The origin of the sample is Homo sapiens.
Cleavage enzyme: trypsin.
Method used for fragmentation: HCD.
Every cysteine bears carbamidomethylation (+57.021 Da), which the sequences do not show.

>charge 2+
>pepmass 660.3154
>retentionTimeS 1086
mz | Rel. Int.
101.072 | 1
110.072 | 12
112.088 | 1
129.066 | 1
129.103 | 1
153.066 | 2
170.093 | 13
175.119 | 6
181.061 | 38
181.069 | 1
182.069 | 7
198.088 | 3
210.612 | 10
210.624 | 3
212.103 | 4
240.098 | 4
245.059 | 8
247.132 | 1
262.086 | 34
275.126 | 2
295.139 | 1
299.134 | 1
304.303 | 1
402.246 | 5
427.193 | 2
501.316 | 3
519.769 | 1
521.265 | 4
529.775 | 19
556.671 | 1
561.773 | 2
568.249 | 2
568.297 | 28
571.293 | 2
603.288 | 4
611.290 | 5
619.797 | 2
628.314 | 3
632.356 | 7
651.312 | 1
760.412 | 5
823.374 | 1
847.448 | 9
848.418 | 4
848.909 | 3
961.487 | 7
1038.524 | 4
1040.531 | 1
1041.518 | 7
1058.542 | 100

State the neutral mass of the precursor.
Take the m/z, subtract 1.00728, multiply what remains by 2, and you get 1318.616 Da.

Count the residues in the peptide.
Length: 11 residues.

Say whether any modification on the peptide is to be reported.
Yes; oxidation on M2.

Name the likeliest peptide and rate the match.
NM(ox)PNSQMVNIR
ID confidence: very high

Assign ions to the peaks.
{"101.072": "immonium Q", "112.088": "immonium R-NH3", "175.119": "y1+", "198.088": "b2-CH4SO+", "212.103": "PN internal", "245.059": "b2-NH3+", "262.086": "b2+", "295.139": "b3-CH4SO+", "299.134": "PNS internal", "402.246": "y3+", "427.193": "PNSQ internal", "501.316": "y4+", "521.265": "y9-NH3++", "529.775": "y9++", "571.293": "y10-CH4SO++", "603.288": "y10++", "628.314": "prec-CH4SO++", "632.356": "y5+", "651.312": "prec-H2O++", "760.412": "y6+", "847.448": "y7+", "961.487": "y8+", "1040.531": "y9-H2O+", "1041.518": "y9-NH3+", "1058.542": "y9+"}

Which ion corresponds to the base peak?
The signal at m/z 1058.542 corresponds to y9+, namely the last 9 residues (PNSQMVNIR), charge 1+.

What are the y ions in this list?
y1, y3, y4, y5, y6, y7, y8, y9 and y10.